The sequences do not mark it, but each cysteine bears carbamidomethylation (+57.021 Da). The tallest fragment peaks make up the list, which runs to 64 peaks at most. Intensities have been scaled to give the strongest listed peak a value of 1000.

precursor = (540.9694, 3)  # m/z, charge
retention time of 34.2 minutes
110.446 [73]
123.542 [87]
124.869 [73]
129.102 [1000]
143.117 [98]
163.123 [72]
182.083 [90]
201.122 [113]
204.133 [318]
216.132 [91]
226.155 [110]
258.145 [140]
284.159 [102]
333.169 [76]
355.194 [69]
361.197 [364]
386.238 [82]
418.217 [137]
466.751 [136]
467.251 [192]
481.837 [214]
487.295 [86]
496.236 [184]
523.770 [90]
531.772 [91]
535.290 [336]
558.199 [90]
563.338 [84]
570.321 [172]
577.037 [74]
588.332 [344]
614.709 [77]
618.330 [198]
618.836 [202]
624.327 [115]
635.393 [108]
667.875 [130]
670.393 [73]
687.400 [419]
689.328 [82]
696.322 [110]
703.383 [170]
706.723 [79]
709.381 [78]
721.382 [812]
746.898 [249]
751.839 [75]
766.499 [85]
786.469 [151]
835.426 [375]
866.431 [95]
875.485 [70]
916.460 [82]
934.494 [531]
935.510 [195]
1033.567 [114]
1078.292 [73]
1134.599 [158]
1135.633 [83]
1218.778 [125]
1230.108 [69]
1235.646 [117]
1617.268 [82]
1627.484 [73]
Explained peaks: 129.102: y1-H2O, 201.122: int VT, 204.133: y2, 216.132: b2, 226.155: int PK, 258.145: int SAV, 361.197: y6^2, 386.238: b4, 418.217: y7^2, 496.236: y4, 535.290: parent-NH3^3, 563.338: b11^2, 570.321: b6-H2O, 588.332: b6, 618.330: y11^2, 618.836: y11^2 13C, 624.327: y5, 667.875: y12^2, 687.400: b7, 703.383: y13^2, 709.381: b13^2, 721.382: y6, 746.898: y14^2, 786.469: b8, 835.426: y7, 934.494: y8, 1033.567: y9, 1134.599: y10, 1235.646: y11
Possible peptides:
1. KSAVTTVVNPKYEGK - very high, 99%
Molecular formula: C72H121N19O23 | Calculated mass: 1619.8883 Da | Intensity explained: 69% | Bonds covered: 12 of 14 | Species: Homo sapiens | Order not shown by the fragments: Y12-E13, G14-K15

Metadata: Organism: Homo sapiens. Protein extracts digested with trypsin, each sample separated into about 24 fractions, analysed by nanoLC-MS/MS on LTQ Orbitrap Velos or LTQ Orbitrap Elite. Precursors were fragmented using HCD.